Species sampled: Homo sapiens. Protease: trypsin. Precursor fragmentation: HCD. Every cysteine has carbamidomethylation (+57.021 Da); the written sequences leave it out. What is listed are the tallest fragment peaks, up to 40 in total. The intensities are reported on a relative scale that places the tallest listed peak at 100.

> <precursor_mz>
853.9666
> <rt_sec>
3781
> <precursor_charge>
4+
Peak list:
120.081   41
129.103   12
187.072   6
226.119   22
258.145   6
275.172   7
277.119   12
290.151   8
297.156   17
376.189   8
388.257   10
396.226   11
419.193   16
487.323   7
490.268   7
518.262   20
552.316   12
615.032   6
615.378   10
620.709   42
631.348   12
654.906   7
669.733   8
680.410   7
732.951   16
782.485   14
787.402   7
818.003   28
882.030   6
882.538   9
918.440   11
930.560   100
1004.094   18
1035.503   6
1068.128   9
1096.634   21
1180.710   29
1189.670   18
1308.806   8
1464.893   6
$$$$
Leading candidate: AAFEVLSSMVGEGGAFPQAVGVKPQNLLQVLQK, 99%
Chemical formula: C154H250N40O45S; Calculated mass: 3411.8224 Da; Error: +4.3 ppm; Bonds covered: 19 of 32; Protein: Two pore channel protein 2 (TPCN2, Q8NHX9); Order taken from the database: A1-F3, S7-V10, G11-E12, G14-A15, G21-V22, P24-L28, Q32-K33
Peak annotations:
120.081  immonium F
129.103  y1-H2O
187.072  int. GE
226.119  int. PQ
258.145  y2-NH3
275.172  y2
277.119  int. FE
290.151  b3
297.156  int. PQA
376.189  int. FEV
388.257  y3
396.226  int. PQAV
419.193  b4
487.323  y4
490.268  a5
518.262  b5
552.316  int. PQAVGV
615.378  y5
620.709  y17^3
631.348  b6
654.906  y11^2
669.733  y18^3
732.951  y13^2
782.485  y14^2
787.402  b8-H2O
818.003  y15^2
882.030  y16^2
882.538  y16^2 M+1
918.440  b9-H2O
930.560  y17^2
1004.094  y18^2
1068.128  y20^2
1096.634  y21^2
1180.710  y10
1189.670  y23^2
1308.806  y11
1464.893  y13